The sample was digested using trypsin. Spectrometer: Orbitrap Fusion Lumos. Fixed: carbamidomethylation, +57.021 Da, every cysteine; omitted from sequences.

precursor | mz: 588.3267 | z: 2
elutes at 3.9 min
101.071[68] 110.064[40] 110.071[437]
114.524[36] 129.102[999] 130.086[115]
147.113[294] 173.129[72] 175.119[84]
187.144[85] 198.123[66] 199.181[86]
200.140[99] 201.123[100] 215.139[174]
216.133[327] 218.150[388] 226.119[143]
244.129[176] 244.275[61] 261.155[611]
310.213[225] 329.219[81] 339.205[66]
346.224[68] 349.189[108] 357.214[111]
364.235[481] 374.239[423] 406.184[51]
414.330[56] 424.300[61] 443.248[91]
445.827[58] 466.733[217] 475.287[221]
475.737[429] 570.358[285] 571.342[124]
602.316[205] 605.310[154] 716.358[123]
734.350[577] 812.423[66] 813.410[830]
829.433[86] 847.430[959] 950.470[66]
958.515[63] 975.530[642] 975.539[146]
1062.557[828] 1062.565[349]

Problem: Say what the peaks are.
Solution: 129.102 -> y1-H2O+; 847.430 -> y7+; 975.530 -> y8+; 734.350 -> y6+; 218.150 -> y2+; 1062.565 -> y9+; 147.113 -> y1+; 605.310 -> y5+; 571.342 -> b5+; 130.086 -> y1-NH3+; 349.189 -> y3+; 201.123 -> b2+; 200.140 -> y2-H2O+; 829.433 -> y7-H2O+; 329.219 -> b3+; 173.129 -> a2+; 101.071 -> immonium Q; 958.515 -> b8+; 424.300 -> b4-H2O+

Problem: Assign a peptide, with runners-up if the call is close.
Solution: {"ISKLEQQMAK": "high, 99%"}

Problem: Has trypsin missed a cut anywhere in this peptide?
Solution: 1 in total, after K3.

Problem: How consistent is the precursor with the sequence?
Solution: The calculated m/z is 588.3263, so the error is +0.7 ppm.

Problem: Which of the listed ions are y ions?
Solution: y1, y2, y3, y5, y6, y7, y8 and y9.